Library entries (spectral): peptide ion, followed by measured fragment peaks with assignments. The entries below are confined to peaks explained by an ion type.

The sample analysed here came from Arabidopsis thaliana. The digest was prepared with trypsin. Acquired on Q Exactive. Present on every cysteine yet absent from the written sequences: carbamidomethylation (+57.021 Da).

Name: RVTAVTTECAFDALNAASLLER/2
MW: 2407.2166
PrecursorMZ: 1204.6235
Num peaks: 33
120.082 62 immonium F
157.109 44 y1-H2O
158.093 22 y1-NH3
175.120 392 y1
228.136 22 int. LN
243.136 22 int. LE
287.136 27 y2-NH3
385.247 53 int. ASLL
400.222 27 y3-NH3
411.235 26 b4-NH3
527.333 56 b5
617.364 22 y5
759.440 47 y7
858.472 145 b8
860.923 68 b16^2
873.491 41 y8
1057.606 999 y10
1089.541 24 b10
1172.622 72 y11
1196.118 960 parent-NH3^2
1219.594 25 b11-NH3
1236.607 57 b11
1319.699 24 y12
1334.606 53 b12-NH3
1351.637 775 b12
1422.667 44 b13
1535.752 55 b14
1550.774 121 y14
1649.801 27 b15
1791.874 43 b17
1881.897 52 y17
2234.138 154 b21
2252.104 52 y21
Assignment confidence: 0.99